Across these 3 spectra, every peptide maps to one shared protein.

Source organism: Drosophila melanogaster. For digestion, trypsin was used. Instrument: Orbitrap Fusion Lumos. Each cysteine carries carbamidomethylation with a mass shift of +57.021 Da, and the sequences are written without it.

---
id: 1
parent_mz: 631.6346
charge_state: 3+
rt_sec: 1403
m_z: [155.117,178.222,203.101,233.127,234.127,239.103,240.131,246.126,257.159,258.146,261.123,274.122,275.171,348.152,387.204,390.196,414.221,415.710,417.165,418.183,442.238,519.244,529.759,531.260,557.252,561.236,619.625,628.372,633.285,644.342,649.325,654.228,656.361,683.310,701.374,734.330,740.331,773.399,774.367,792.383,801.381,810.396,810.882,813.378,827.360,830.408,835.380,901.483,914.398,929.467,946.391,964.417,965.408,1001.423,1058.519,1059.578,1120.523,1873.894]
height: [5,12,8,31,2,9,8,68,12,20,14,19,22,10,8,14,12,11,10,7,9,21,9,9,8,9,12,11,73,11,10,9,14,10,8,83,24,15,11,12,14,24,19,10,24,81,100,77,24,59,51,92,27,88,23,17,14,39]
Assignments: 275.171 -> y2 +QK, 390.196 -> y3 +D, 519.244 -> y4 +E, 633.285 -> y5 +N, 734.330 -> y6 +T, 835.380 -> y7 +T, 964.417 -> y8 +E, 1120.523 -> y10 +GV, 810.396 -> y14(2+), 274.122 -> b2 +CI, 531.260 -> b4 +EK, 644.342 -> b5 +L, 773.399 -> b6 +E, 387.204 -> b6(2+), 830.408 -> b7 +G, 415.710 -> b7(2+), 929.467 -> b8 +V, 1058.519 -> b9 +E, 529.759 -> b9(2+), 257.159 -> y2-18, 258.146 -> y2-17, 801.381 -> y14-18(2+), 813.378 -> b7-17, 246.126 -> a2, 901.483 -> a8, 203.101 -> int. TT
Potential peptides:
* CIEKLEGVETTNEDQK (prob. 99%)

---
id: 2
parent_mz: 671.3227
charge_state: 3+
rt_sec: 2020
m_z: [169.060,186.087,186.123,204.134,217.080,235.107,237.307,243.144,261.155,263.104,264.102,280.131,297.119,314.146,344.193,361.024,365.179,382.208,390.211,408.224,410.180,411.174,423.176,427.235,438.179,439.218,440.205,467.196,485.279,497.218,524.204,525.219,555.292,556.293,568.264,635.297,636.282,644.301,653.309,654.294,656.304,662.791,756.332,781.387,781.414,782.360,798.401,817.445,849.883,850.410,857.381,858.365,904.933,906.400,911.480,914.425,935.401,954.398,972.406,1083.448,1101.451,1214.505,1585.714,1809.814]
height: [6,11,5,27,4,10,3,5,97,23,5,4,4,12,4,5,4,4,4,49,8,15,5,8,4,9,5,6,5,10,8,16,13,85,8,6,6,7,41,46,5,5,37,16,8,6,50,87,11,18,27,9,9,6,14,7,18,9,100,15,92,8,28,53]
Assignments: 439.218 -> y3 +YEK, 568.264 -> y4 +E, 756.332 -> y6 +TS, 857.381 -> y7 +T, 972.406 -> y8 +D, 1101.451 -> y9 +E, 1585.714 -> y13, 186.087 -> b2 +AN, 314.146 -> b3 +Q, 427.235 -> b4 +I, 798.401 -> b7 +KDQ, 911.480 -> b8 +I, 954.398 -> y8-18, 1083.448 -> y9-18, 662.791 -> y11-18(2+), 1809.814 -> y15-17, 904.933 -> y15-18(2+), 169.060 -> b2-17, 297.119 -> b3-17, 653.309 -> b6-17, 781.387 -> b7-17, 217.080 -> int. DT
Potential peptides:
* ANQIKDQIEDTTSEYEK (prob. 99%)

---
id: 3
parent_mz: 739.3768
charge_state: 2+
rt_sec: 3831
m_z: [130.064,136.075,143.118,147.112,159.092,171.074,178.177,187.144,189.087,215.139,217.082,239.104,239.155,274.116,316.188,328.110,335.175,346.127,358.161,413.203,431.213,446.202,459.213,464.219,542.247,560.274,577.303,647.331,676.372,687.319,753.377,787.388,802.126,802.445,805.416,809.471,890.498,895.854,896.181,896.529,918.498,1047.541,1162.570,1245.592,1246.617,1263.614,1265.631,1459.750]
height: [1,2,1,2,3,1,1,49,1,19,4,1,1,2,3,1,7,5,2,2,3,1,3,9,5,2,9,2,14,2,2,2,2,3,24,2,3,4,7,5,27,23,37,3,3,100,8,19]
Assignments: 147.112 -> y1 +K, 335.175 -> y3 +GM, 464.219 -> y4 +E, 577.303 -> y5 +I, 676.372 -> y6 +V, 805.416 -> y7 +E, 918.498 -> y8 +L, 1047.541 -> y9 +E, 1162.570 -> y10 +D, 1263.614 -> y11 +T, 215.139 -> b2 +TL, 316.188 -> b3 +T, 431.213 -> b4 +D, 560.274 -> y5-17, 413.203 -> b4-18, 542.247 -> b5-18, 187.144 -> a2, 189.087 -> int. TD-28, 217.082 -> int. TD, 346.127 -> int. TDE, 358.161 -> int. DEL, 459.213 -> int. LTDE
Potential peptides:
* TLTDELEVIEGMK (prob. 99%)

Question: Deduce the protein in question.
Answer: Heat shock protein 60A (Hsp60A, O02649).

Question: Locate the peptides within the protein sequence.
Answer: TLTDELEVIEGMK (202-214), ANQIKDQIEDTTSEYEK (367-383), CIEKLEGVETTNEDQK (443-458).

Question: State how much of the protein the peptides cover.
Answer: 8% of the sequence (46 out of 573 residues).